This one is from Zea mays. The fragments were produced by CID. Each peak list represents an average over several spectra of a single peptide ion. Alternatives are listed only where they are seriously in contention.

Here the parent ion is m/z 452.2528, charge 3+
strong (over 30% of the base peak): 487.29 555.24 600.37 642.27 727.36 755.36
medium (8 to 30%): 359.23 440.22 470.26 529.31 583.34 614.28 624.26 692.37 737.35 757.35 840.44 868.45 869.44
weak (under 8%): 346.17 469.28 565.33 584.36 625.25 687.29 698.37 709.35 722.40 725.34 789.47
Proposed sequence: DRPADSILQAIR (very strong)
Modifications: none
Calculated mass: 1353.7365 Da
Cleavages seen: 6 of 11
Stretches of unproven order: D1-A4, A10-R12
Labelled peaks: 359.23 [y3], 440.22 [b4], 469.28 [y4-18], 470.26 [y4-17], 487.29 [y4], 555.24 [b5], 583.34 [y5-17], 584.36 [y5-17 isotope], 600.37 [y5], 614.28 [a6], 624.26 [b6-18], 625.25 [b6-17], 642.27 [b6], 727.36 [a7], 737.35 [b7-18], 755.36 [b7], 840.44 [a8], 868.45 [b8], 869.44 [b8 isotope]